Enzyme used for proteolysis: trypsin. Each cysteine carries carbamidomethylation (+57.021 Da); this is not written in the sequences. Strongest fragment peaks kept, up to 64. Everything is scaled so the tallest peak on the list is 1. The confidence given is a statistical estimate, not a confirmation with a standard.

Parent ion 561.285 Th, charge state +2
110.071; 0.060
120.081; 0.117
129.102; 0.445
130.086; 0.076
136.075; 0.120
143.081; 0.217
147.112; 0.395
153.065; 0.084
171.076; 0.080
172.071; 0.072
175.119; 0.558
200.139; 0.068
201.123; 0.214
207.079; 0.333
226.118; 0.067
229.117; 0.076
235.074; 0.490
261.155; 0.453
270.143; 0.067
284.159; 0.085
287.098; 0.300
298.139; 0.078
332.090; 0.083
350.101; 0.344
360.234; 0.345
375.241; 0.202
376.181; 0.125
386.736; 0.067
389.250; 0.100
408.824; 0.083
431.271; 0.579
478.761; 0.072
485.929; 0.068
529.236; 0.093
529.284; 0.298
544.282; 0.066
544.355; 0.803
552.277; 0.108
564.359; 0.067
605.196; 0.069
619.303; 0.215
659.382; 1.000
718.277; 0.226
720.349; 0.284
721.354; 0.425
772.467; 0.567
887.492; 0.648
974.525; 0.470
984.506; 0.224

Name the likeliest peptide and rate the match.
M(ox)SDLN(deam)LAGKR (99%)

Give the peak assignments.
659.382 (y6), 544.355 (y5), 887.492 (y8), 431.271 (y4), 772.467 (y7), 175.119 (y1), 235.074 (b2), 974.525 (y9), 360.234 (y3), 350.101 (b3), 207.079 (a2), 529.284 (p-CH4SO++), 201.123 (internal DL-CO), 552.277 (p-H2O++), 332.090 (b3-H2O), 171.076 (b2-CH4SO), 229.117 (internal DL), 478.761 (y9-H2O++), 386.736 (y7++)

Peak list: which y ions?
y1, y3, y4, y5, y6, y7, y8 and y9.

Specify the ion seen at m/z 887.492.
m/z 887.492 is labelled y8, which refers to the last 8 residues (DLNLAGKR), charge 1+.

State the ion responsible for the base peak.
The peak at m/z 659.382 comes from y6, that is, the last 6 residues (NLAGKR), charge 1+.